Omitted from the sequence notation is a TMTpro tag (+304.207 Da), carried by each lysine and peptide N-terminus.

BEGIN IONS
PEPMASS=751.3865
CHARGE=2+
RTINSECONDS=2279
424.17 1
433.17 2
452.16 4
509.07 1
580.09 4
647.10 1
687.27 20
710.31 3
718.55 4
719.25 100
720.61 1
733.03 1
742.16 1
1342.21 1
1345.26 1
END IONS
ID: TQITVM[Oxidation]GM[Oxidation]ER
Reliability: toss-up, 60%
Also possible: other [toss-up, 40%]
Measured neutral mass: 1500.758 Da
Ions assigned: no assignments

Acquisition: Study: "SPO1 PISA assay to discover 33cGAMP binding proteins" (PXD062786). Sample from Bacillus phage SPO1. The sample: material: phage-infected cell lysate; extract: soluble protein after heat treatment (PISA); multiplexed conditions: buffer control, 3′3′-cGAMP 200 µM, 3′3′-cGG 200 µM; heat gradient 48–58 °C. The peptides result from digestion with trypsin. The mass spectrometer used was Orbitrap Eclipse, with CID as the fragmentation method. Low-resolution MS/MS; allow 0.5 m/z on fragment masses.